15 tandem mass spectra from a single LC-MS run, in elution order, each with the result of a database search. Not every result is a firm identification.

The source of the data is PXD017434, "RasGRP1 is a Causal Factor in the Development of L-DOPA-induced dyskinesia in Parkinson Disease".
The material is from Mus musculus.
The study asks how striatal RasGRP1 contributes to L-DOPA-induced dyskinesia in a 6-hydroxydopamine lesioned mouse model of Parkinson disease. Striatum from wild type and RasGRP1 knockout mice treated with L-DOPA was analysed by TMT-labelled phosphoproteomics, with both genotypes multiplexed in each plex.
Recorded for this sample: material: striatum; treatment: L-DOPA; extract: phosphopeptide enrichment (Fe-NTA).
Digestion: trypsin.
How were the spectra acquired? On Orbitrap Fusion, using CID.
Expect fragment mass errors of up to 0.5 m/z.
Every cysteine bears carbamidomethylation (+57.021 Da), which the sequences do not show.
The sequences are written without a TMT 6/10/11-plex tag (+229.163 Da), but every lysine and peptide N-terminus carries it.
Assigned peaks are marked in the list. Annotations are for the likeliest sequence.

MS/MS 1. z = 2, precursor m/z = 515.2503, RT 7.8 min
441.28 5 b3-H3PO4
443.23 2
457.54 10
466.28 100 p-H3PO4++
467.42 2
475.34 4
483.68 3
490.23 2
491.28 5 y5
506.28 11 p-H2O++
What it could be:
1. AGT(ph)TGSAR 50%
2. AGTTGS(ph)AR 5%
3. other 45%
The doubt is over which residue is modified.

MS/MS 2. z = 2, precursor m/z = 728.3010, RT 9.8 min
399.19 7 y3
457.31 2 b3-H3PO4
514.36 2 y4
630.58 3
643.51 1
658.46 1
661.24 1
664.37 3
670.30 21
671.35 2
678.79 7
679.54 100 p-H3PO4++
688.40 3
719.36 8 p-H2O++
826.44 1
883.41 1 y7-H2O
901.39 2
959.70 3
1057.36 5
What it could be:
1. ASS(ph)EEEDHSR 60%
2. AS(ph)SEEEDHSR 30%
The doubt is over which residue is modified.

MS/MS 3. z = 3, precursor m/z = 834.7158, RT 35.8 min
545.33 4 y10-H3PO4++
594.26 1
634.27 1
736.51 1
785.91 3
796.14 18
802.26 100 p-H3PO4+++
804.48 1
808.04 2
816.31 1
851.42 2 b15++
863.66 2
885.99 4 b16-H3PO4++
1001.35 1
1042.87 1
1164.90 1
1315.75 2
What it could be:
1. TSATAPAGGEQDRTES(ph)TETGAR 60%
2. TSATAPAGGEQDRT(ph)ESTETGAR 15%
3. TSATAPAGGEQDRTEST(ph)ETGAR 10%
4. TSATAPAGGEQDRTESTET(ph)GAR 5%
The doubt is over which residue is modified.

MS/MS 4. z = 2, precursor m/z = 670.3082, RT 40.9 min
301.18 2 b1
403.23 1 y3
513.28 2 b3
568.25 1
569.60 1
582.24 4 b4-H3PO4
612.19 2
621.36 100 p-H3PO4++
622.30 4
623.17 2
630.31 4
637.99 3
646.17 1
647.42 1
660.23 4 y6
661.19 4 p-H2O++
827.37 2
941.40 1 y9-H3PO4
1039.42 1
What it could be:
1. APDS(ph)GAEVER 90%

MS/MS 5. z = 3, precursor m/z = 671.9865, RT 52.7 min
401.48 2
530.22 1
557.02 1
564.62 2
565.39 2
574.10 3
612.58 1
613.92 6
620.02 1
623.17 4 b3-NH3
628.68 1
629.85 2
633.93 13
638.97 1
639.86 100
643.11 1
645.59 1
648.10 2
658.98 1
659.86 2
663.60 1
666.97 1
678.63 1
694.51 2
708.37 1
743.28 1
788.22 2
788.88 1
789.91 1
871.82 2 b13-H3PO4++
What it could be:
1. RS(ph)SGREEDEEELLR 45%
2. RSS(ph)GREEDEEELLR 45%
The doubt is over which residue is modified.

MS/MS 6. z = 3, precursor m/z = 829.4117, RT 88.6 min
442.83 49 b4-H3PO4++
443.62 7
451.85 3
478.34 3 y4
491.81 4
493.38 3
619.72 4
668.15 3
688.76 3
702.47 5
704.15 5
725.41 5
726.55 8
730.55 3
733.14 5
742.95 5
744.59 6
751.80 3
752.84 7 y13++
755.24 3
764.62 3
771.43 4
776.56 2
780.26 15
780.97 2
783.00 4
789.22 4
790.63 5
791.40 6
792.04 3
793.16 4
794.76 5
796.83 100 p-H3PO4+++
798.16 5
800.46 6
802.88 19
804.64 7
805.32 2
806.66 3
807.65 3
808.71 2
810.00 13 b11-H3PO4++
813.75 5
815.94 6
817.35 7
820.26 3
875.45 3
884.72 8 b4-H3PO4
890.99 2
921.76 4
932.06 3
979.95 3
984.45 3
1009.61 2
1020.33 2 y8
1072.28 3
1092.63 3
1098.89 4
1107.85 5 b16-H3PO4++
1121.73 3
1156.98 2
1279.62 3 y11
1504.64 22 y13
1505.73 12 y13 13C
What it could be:
1. ITKT(ph)PQASTYSYETSDR 90%
2. IT(ph)KTPQASTYSYETSDR 5%
The doubt is over which residue is modified.

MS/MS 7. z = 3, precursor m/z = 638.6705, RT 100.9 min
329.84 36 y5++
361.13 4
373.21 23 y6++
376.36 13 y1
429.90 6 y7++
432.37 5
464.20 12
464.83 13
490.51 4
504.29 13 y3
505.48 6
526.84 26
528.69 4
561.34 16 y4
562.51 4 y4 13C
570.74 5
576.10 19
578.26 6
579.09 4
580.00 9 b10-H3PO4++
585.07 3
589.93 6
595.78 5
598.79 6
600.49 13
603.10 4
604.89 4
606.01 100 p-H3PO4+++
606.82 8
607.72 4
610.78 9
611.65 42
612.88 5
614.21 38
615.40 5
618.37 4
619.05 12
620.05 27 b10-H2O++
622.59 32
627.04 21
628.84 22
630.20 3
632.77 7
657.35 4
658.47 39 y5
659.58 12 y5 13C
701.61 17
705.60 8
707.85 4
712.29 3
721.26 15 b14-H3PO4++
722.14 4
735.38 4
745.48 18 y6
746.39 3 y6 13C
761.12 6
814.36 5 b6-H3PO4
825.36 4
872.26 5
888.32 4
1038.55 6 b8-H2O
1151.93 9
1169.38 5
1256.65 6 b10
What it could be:
1. VESTS(ph)VGSISPGGAK 45%
2. VES(ph)TSVGSISPGGAK 25%
3. VEST(ph)SVGSISPGGAK 15%
4. VESTSVGS(ph)ISPGGAK 10%
The doubt is over which residue is modified.

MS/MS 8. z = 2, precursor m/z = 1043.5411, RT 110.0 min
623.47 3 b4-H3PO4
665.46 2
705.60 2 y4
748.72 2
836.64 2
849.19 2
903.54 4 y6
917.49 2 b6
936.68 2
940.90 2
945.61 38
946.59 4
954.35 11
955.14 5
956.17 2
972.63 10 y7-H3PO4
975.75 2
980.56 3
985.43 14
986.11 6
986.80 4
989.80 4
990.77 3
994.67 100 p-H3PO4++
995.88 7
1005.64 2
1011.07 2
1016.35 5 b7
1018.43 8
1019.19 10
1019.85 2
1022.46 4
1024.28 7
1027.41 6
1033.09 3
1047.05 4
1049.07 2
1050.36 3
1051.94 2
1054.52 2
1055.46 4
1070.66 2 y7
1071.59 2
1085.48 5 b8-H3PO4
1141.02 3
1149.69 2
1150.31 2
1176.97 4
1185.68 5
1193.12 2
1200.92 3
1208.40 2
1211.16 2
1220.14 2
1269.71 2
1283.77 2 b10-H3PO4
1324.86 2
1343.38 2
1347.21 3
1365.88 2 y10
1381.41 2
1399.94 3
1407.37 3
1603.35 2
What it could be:
1. RAPS(ph)PVVS(ph)PTELSK 75%
2. RAPS(ph)PVVSPT(ph)ELSK 10%
The doubt is over which residue is modified.

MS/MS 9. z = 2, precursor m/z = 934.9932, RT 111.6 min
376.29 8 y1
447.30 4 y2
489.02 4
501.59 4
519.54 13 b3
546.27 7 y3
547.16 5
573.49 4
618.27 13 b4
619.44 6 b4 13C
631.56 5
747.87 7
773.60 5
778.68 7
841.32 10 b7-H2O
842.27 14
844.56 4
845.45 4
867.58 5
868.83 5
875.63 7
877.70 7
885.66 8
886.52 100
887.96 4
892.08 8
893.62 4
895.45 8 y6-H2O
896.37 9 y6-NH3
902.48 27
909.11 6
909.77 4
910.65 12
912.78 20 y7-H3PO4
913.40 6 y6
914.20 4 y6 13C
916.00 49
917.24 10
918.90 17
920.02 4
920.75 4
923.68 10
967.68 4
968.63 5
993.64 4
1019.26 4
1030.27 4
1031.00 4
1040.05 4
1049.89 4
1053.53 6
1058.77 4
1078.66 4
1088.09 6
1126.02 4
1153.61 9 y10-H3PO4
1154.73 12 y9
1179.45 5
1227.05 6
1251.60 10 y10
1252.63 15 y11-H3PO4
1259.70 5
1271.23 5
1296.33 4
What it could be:
1. DSSVPGSPSS(ph)IVAK 50%
2. DSSVPGSPS(ph)SIVAK 45%
The doubt is over which residue is modified.

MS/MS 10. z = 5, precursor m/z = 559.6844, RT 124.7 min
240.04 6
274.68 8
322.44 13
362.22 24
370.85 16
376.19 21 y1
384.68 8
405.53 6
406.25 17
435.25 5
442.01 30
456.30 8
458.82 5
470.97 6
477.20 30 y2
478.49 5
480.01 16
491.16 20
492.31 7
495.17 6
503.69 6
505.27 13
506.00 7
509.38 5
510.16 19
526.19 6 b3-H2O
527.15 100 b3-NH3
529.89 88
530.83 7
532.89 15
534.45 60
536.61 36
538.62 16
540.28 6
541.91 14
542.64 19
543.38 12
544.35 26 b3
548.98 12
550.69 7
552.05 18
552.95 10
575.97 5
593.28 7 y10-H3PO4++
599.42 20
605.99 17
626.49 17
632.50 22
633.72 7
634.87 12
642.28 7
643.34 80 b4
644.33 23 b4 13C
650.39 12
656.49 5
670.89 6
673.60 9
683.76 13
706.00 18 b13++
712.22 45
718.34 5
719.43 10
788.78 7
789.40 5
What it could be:
1. QADVPAAVTDAAATT(ph)PAAEDAATK 75%
2. QADVPAAVTDAAATTPAAEDAAT(ph)K 10%
3. other 15%
The doubt is over which residue is modified.

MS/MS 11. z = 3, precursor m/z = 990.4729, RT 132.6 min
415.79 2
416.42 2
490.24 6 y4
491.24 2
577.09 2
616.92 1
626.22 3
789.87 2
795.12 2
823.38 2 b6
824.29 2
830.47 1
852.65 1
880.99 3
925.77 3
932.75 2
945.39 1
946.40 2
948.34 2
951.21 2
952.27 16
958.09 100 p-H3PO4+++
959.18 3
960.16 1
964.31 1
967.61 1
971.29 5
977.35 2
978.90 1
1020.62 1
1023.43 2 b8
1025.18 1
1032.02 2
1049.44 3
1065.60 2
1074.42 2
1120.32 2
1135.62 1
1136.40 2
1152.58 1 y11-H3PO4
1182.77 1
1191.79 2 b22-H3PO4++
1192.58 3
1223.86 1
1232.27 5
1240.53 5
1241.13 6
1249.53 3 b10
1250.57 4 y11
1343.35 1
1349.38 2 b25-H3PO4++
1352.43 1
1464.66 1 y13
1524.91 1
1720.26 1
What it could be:
1. SSSCGDAELLGQATLPVGS(ph)PSRPMSR 85%
2. other 15%

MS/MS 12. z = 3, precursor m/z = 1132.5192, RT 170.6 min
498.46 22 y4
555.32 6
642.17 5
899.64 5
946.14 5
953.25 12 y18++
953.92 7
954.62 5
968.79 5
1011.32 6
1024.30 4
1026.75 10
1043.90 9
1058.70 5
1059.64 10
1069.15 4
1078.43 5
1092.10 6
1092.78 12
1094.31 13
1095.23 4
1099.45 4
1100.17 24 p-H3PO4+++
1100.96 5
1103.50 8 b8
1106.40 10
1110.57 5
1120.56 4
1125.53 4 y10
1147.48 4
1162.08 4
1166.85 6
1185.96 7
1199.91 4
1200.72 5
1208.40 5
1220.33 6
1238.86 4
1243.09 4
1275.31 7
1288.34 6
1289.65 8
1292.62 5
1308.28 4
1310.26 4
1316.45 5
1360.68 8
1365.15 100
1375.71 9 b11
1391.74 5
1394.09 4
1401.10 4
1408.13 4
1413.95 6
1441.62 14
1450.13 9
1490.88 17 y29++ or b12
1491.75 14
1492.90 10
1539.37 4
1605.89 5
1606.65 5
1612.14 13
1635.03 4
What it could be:
1. WALSTEDANASDPSAEGTAS(ph)PESDAQPLIR 65%
2. WALSTEDANASDPS(ph)AEGTASPESDAQPLIR 15%
3. other 20%
The doubt is over which residue is modified.

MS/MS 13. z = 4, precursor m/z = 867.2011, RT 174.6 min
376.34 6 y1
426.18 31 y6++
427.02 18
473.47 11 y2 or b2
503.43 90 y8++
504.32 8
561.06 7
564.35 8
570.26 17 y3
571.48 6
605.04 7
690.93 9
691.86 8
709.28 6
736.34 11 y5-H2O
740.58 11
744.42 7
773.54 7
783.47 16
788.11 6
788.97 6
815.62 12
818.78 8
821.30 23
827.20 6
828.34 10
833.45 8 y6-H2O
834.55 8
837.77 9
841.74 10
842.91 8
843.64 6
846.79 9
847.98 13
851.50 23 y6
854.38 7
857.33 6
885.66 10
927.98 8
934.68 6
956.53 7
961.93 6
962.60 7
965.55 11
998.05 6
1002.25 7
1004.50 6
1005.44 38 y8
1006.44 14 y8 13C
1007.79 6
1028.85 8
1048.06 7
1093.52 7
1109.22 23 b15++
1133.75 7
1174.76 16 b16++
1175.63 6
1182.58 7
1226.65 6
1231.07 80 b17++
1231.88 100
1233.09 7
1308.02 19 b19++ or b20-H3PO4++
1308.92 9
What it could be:
1. NESKETLFS(ph)PVSTEEMLPGPPSPPK 55%
2. NESKET(ph)LFSPVSTEEMLPGPPSPPK 15%
3. NES(ph)KETLFSPVSTEEMLPGPPSPPK 10%
4. NESKETLFSPVS(ph)TEEMLPGPPSPPK 5%
5. other 15%
The doubt is over which residue is modified.

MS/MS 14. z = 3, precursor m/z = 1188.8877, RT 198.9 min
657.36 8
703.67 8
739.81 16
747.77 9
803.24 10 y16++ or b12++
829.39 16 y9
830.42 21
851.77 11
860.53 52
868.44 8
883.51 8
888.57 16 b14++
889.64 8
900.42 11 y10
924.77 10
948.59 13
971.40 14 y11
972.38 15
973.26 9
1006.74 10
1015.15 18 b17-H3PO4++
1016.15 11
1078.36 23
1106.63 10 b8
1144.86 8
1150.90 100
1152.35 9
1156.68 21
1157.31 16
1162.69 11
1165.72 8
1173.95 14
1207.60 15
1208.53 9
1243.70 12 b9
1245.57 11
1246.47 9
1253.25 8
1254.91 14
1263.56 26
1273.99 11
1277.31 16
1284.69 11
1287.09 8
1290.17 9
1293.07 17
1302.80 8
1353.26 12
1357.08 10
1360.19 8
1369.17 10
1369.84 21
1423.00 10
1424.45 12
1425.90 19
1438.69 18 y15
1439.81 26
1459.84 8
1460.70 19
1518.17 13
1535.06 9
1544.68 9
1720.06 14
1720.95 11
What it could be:
1. DSLGDFIEHYAQLGPSS(ph)PEQLAAGAEEGGGPR 75%
2. DSLGDFIEHYAQLGPS(ph)SPEQLAAGAEEGGGPR 15%
The doubt is over which residue is modified.

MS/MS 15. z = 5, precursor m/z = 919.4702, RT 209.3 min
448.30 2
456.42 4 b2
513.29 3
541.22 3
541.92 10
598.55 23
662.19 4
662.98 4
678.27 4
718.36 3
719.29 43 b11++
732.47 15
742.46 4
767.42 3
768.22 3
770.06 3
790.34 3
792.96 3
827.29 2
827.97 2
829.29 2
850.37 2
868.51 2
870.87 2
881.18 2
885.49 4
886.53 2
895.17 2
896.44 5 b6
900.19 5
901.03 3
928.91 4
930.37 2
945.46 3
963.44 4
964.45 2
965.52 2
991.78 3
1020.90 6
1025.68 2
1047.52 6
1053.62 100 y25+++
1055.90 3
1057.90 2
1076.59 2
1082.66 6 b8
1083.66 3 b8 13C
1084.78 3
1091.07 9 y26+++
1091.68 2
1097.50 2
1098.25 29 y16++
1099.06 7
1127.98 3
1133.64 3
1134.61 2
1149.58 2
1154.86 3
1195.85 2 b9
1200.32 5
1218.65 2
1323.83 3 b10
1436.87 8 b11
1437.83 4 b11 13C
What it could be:
1. IIPTLEEGLQLPS(ph)PTATSQLPLESDAVECLNYQHYK 80%
2. IIPTLEEGLQLPSPTATS(ph)QLPLESDAVECLNYQHYK 10%
3. IIPTLEEGLQLPSPT(ph)ATSQLPLESDAVECLNYQHYK 5%
The doubt is over which residue is modified.